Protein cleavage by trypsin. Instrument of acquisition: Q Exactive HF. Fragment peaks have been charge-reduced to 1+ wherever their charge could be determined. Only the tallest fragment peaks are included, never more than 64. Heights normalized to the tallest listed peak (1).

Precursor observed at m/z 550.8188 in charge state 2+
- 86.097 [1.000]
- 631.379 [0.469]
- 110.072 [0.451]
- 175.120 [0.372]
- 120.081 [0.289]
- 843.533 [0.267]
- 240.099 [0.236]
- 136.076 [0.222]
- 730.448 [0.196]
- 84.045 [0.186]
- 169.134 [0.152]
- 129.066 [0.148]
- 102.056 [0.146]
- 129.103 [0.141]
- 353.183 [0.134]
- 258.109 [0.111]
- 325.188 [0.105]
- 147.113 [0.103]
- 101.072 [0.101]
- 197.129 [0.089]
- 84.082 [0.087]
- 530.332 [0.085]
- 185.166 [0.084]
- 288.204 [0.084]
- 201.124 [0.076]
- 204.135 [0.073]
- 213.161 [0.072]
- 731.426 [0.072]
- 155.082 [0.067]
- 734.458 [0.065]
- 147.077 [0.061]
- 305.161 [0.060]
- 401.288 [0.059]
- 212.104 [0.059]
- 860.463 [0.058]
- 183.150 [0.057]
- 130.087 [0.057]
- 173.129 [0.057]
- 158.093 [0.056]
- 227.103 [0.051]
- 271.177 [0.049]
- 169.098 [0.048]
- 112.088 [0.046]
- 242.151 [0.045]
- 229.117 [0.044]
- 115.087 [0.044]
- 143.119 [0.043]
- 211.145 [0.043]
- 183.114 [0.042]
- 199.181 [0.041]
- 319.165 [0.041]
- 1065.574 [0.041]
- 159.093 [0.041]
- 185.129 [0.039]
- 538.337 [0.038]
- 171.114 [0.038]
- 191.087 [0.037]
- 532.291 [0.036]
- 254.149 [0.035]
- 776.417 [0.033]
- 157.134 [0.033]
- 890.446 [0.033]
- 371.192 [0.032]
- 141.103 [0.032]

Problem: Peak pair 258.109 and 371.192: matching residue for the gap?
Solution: The spacing comes out at 113.083. That corresponds to leucine or isoleucine (L/I), residue mass 113.084.

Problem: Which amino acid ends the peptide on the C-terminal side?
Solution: Arginine (R)

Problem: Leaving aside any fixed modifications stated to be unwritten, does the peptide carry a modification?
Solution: None.

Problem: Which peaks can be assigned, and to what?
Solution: 84.045 (immonium E-H2O); 86.097 (immonium L/I); 101.072 (immonium Q); 102.056 (a1); 112.088 (immonium R-NH3); 158.093 (y1-NH3); 173.129 (int VT-CO); 175.120 (y1); 183.114 (int VT-H2O); 185.166 (int LV-CO); 201.124 (int VT); 213.161 (int LV); 240.099 (b2-H2O); 242.151 (int QL); 258.109 (b2); 271.177 (y2-NH3); 288.204 (y2); 353.183 (b3-H2O); 371.192 (b3); 401.288 (y3); 530.332 (y4); 631.379 (y5); 730.448 (y6); 843.533 (y7)

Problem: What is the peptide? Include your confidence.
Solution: EQLVTELIR
Probability: 0.99

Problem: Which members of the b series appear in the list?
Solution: b2 and b3.

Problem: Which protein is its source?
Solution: ATP-dependent RNA helicase HrpB (hrpB1, A0ABY3Z524), residues 925 to 933.

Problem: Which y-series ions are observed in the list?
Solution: y1, y2, y3, y4, y5, y6 and y7.